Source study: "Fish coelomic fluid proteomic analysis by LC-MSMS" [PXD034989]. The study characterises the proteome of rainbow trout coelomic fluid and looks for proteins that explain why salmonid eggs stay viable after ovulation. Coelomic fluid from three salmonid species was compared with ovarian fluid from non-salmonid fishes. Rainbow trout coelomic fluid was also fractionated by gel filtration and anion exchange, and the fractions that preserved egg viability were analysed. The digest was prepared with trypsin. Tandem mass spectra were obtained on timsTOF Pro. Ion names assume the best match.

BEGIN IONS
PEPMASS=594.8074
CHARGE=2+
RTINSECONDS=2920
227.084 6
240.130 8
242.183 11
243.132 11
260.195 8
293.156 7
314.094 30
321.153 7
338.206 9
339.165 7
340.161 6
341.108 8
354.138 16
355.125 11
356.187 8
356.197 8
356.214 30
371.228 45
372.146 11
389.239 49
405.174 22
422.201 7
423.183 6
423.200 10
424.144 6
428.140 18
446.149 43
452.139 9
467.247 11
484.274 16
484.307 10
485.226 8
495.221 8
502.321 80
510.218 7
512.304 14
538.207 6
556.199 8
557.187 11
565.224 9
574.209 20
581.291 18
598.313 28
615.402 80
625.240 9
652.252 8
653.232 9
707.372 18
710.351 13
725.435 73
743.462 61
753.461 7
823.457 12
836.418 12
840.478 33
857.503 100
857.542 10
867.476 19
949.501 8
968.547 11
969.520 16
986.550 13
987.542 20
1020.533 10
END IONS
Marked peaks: 260.20 is y(2); 389.24 is y(3); 502.32 is y(4); 615.40 is y(5); 743.46 is y(6); 857.50 is y(7); 986.55 is y(8); 446.15 is b(4); 574.21 is b(5); 242.18 is y(2)-H2O; 371.23 is y(3)-H2O; 484.31 is y(4)-H2O; 840.48 is y(7)-NH3; 968.55 is y(8)-H2O; 969.52 is y(8)-NH3; 314.09 is b(3)-H2O; 428.14 is b(4)-H2O; 556.20 is b(5)-H2O; 557.19 is b(5)-NH3; 243.13 is int(LE); 338.21 is int(ILE-H2O); 354.14 is int(ENQ-H2O); 356.21 is int(ILE); 372.15 is int(ENQ); 484.27 is int(QILE)
Putative peptide: DSENQILELK, 99%
Mods: none
Chemical formula: C50H85N13O20
Mass error: -2.6 ppm
Intensity explained: 61%
Cleavages seen: 7 of 9
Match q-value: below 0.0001
Source protein: Cerebellin-1-like (LOC116053270, A0A8C9X4C0)
Location: 68-77
Measured neutral mass: 1187.600 Da
Residues whose order the peaks leave open: D1-S2, L9-K10